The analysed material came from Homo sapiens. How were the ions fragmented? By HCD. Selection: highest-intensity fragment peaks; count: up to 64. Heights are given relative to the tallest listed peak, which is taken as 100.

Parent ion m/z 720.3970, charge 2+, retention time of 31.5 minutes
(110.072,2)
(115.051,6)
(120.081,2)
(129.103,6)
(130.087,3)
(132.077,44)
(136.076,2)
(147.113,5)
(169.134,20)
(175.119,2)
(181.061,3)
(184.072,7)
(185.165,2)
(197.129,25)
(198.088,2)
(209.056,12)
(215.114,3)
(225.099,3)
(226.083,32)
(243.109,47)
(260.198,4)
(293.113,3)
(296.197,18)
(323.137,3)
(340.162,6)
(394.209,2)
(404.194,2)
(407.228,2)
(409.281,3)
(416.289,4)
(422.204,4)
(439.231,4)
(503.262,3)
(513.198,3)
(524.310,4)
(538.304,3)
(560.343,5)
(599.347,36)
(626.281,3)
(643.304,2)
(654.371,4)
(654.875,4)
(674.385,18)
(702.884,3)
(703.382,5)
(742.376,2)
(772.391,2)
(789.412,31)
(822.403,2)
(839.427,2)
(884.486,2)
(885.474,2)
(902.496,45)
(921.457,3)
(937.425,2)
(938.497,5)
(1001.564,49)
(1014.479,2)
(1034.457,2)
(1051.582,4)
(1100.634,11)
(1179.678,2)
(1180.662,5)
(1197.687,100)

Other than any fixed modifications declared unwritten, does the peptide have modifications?
No, none.

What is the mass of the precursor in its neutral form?
Using (m/z − 1.00728) × 2, the mass is 1438.779 Da.

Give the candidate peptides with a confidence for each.
NQPVVIDNGSGVIK
Reliability: 99%
Other contenders: none

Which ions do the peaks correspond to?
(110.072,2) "none"
(115.051,6) "none"
(120.081,2) "none"
(129.103,6) "y1-H2O"
(130.087,3) "y1-NH3"
(132.077,44) "none"
(136.076,2) "none"
(147.113,5) "y1"
(169.134,20) "internal PV-CO"
(175.119,2) "none"
(181.061,3) "none"
(184.072,7) "none"
(185.165,2) "none"
(197.129,25) "internal PV"
(198.088,2) "none"
(209.056,12) "none"
(215.114,3) "a2"
(225.099,3) "b2-H2O"
(226.083,32) "b2-NH3"
(243.109,47) "b2"
(260.198,4) "y2"
(293.113,3) "none"
(296.197,18) "internal PVV"
(323.137,3) "b3-NH3"
(340.162,6) "b3"
(394.209,2) "none"
(404.194,2) "none"
(407.228,2) "none"
(409.281,3) "internal PVVI"
(416.289,4) "y4"
(422.204,4) "b4-NH3"
(439.231,4) "b4"
(503.262,3) "none"
(513.198,3) "none"
(524.310,4) "internal PVVID"
(538.304,3) "b5"
(560.343,5) "y6"
(599.347,36) "y12++"
(626.281,3) "none"
(643.304,2) "none"
(654.371,4) "y13-H2O++"
(654.875,4) "y13-H2O++ iso1"
(674.385,18) "y7"
(702.884,3) "none"
(703.382,5) "none"
(742.376,2) "none"
(772.391,2) "y8-NH3"
(789.412,31) "y8"
(822.403,2) "none"
(839.427,2) "none"
(884.486,2) "y9-H2O"
(885.474,2) "y9-NH3"
(902.496,45) "y9"
(921.457,3) "none"
(937.425,2) "none"
(938.497,5) "none"
(1001.564,49) "y10"
(1014.479,2) "none"
(1034.457,2) "none"
(1051.582,4) "none"
(1100.634,11) "y11"
(1179.678,2) "y12-H2O"
(1180.662,5) "y12-NH3"
(1197.687,100) "y12"

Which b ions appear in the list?
b2, b3, b4 and b5.

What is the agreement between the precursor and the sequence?
The computed m/z is 720.3963; the error is therefore +1.0 ppm.